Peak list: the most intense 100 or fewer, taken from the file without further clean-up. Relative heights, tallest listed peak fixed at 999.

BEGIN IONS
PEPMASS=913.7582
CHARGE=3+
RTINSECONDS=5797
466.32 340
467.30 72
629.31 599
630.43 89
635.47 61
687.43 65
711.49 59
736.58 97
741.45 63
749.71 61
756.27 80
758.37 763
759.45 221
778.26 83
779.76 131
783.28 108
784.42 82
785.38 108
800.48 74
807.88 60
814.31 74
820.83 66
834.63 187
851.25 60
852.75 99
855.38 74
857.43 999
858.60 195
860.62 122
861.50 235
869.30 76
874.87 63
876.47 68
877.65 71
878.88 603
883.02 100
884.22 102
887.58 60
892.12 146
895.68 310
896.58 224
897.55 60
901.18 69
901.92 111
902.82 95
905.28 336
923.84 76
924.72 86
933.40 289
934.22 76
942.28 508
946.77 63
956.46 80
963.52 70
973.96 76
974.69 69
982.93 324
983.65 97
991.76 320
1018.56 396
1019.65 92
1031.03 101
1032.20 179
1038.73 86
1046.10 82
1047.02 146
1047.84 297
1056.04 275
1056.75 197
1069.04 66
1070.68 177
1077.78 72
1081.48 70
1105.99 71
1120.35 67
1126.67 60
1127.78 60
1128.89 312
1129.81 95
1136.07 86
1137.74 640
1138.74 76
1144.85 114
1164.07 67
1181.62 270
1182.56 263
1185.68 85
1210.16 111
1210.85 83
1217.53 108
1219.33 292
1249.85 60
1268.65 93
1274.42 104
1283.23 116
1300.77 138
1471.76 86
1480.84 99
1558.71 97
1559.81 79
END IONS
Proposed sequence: RIDTNSFALYSGNDDNVVEYYQR, 0.99
Modified residues: none | Chemical formula: C119H175N33O42 | Calculated monoisotopic mass: 2738.2572 Da | Mass error: -1.6 ppm | Bonds covered: 11 of 22 | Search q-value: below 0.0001 | Source protein: 4-hydroxy-tetrahydrodipicolinate synthase (dapA, A6QGU6) | Organism: Staphylococcus aureus | Measured neutral mass: 2738.253 Da | Order taken from the database: R1-S6, F7-L9, G12-D14, D15-N16, Q22-R23
Assigned peaks: 466.32 y3+ | 629.31 y4+ | 758.37 y5+ | 857.43 y6+ | 956.46 y7+ | 1185.68 y9+ | 1471.76 y12+ | 736.58 y12++ | 1558.71 y13+ | 779.76 y13++ | 861.50 y14++ | 687.43 b6+ | 1018.56 b9+ | 1181.62 b10+ | 1268.65 b11+ | 942.28 b17++ | 991.76 b18++ | 1056.04 b19++ | 1137.74 b20++ | 1219.33 b21++ | 711.49 b13-H2O++ | 1047.02 b19-H2O++ | 1210.16 b21-H2O++ | 982.93 b18-H2O++ or b18-NH3++ | 1070.68 y18++ or y8+ | 1283.23 b22++ or y22-H2O++ | 467.30 y3+ 13C | 630.43 y4+ 13C | 759.45 y5+ 13C | 858.60 y6+ 13C | 1019.65 b9+ 13C | 1559.81 y13+ 13C

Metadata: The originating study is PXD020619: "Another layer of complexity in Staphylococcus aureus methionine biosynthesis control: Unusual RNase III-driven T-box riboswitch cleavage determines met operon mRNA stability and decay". Source organism: Staphylococcus aureus subsp. aureus str. Newman. Sample details: strain: Newman; material: cells; medium: chemically defined medium without methionine; treatment: methionine addition after methionine deprivation; dose: 10 mM methionine; time: 240 min after methionine addition; method: Orbitrap Elite, label-free. The digesting enzyme was trypsin. Fragmentation was done with CID. MS2 resolution: low (0.5 m/z tolerance).